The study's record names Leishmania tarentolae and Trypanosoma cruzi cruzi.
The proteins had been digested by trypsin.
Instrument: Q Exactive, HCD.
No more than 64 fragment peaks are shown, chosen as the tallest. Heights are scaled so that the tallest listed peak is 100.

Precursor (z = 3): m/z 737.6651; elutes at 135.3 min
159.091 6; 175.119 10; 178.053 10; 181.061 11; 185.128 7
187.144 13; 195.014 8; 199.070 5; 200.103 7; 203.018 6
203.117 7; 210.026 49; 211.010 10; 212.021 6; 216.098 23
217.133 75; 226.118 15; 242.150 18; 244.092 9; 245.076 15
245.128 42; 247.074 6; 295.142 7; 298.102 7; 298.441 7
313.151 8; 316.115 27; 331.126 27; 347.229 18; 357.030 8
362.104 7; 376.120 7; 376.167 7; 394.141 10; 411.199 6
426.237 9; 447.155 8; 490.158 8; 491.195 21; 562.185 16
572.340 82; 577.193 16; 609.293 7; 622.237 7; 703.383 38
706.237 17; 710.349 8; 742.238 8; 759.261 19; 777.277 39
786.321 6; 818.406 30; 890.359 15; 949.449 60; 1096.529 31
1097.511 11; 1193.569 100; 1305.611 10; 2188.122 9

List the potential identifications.
SQDMDEALQPFMDMPQSLK 99%

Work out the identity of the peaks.
1193.569 y(10)+ | 572.340 y(5)+ | 217.133 int. PF-CO | 949.449 y(8)+ | 245.128 int. PF | 777.277 b(7)+ | 703.383 y(6)+ | 1096.529 y(9)+ | 818.406 y(7)+ | 331.126 b(3)+ | 316.115 int. DEA | 216.098 b(2)+ | 491.195 int. PFMD | 759.261 b(7)-H2O+ | 242.150 int. LQ | 347.229 y(3)+ | 706.237 b(6)+ | 577.193 b(5)+ | 226.118 int. QP | 245.076 int. DE | 890.359 b(8)+ | 394.141 int. FMD | 244.092 int. QD | 426.237 int. PQSL | 447.155 int. MDEA | 490.158 int. QDMD | 313.151 int. PQS | 185.128 int. AL | 298.102 int. DEA-H2O | 376.120 int. MDE | 362.104 int. DMD | 376.167 int. PFM | 295.142 int. PQS-H2O | 622.237 int. PFMDM | 247.074 int. DM | 199.070 b(2)-NH3+

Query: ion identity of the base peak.
The identity of the m/z 1193.569 peak is y(10)+: the last 10 residues (PFMDMPQSLK), charge 1+.

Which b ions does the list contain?
b2, b3, b5, b6, b7 and b8.

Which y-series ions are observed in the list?
y3, y5, y6, y7, y8, y9 and y10.